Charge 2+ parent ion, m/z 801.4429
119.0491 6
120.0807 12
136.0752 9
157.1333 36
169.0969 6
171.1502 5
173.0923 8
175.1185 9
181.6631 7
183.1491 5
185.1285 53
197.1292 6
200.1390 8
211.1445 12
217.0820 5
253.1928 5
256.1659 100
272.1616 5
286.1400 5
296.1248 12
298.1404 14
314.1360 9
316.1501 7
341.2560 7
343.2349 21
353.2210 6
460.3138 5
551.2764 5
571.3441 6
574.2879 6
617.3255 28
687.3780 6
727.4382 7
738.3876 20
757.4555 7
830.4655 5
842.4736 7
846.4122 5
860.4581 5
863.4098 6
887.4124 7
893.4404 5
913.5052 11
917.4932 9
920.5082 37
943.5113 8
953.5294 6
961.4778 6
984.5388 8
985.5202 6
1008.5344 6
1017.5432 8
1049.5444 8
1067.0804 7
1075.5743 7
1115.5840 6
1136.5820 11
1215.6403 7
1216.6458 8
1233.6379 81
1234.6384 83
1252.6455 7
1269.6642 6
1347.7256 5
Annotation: b3 256.17; y11+i 1234.64; y11 1233.64; b2 185.13; y8 920.51; a2 157.13; y11²⁺ 617.33; internal EPA 298.14; internal PSE-H2O 296.12; internal LP 211.14; y10 1136.58; Y immonium 136.08; internal PSE 314.14; y9 1049.54; internal PAEYL 574.29; internal PA 169.10; internal SE 217.08; internal LP-CO 183.15; y4 460.31
Peptide: ALALPSEPAEYLLSK - 99%
Molecular formula: C74H120N16O23 | Calculated mass: 1600.8712 Da | Bonds covered: 7 of 14 | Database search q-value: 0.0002 | From protein: cysteine-S-conjugate beta-lyase (Rv0075, O53620) | Protein positions: 329-343 | Taxon: Mycobacterium tuberculosis

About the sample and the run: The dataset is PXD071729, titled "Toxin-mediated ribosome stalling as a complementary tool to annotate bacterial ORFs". In terms of species, the sample is from Mycobacterium tuberculosis H37Rv. Protein cleavage by trypsin. For these measurements the instrument was Orbitrap Eclipse.